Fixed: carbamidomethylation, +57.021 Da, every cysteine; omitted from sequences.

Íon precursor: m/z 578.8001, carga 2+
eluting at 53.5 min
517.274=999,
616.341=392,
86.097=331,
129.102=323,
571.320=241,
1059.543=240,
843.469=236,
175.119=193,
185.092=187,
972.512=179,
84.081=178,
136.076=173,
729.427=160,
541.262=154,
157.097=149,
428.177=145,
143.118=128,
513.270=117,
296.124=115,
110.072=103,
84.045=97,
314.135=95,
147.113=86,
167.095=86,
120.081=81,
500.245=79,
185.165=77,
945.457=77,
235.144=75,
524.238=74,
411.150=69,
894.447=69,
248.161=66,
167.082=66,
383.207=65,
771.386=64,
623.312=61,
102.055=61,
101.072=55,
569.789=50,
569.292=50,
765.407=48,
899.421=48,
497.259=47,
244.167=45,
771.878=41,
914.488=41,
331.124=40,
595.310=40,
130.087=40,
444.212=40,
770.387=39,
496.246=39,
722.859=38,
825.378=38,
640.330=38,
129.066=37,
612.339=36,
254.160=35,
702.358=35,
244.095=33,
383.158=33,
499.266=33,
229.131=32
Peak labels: 84.045 immonium E-H2O, 86.097 immonium L/I, 102.055 immonium E, 157.097 a2, 167.082 b2-H2O, 175.119 y1, 185.092 b2, 229.131 y2-NH3, 244.095 int EN, 296.124 b3-H2O, 314.135 b3, 331.124 int SEN, 411.150 b4-NH3, 428.177 b4, 444.212 int SENL, 499.266 y5-H2O, 500.245 y5-NH3, 513.270 a5, 517.274 y5, 524.238 b5-NH3, 541.262 b5, 612.339 a6, 616.341 y6, 640.330 b6, 729.427 y7, 843.469 y8, 972.512 y9, 1059.543 y10
Call: PSENLVPSSAR
How sure: firm
Mods: none | Formula: C48H81N15O18 | Calculated mass: 1155.5884 Da | Mass error: -2.4 ppm | Bond coverage: 7 of 10 | Observed mass: 1155.586 Da

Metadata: Origin (species): Homo sapiens. Cleavage enzyme: trypsin. The peptide ions were fragmented by HCD; the mass spectrometer was Q Exactive HF.